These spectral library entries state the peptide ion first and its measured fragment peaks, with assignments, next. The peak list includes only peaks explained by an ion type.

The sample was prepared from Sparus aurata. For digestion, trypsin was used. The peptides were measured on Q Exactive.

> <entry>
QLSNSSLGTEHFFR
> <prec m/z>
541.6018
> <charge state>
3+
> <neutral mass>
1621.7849
m/z           Relative (%)  Ion
120.0802      59            imm F
175.1179      52            y1
214.1537      50            a2
224.1379      21            b2-H2O
225.1214      17            b2-NH3
242.1481      16            b2
303.6588      35            y4^2
322.1849      27            y2
447.2141      35            y7^2
469.2534      49            y3
503.7558      16            y8^2
535.5960      26            precursor-H2O^3
547.2726      12            y9^2
590.7866      20            y10^2
599.2747      15            b6-H2O
606.3102      56            y4
691.3181      29            y12^2
735.3539      29            y5
836.3967      20            y6
893.4194      100           y7
1006.5056     28            y8
1093.5370     12            y9
Estimated confidence: 99%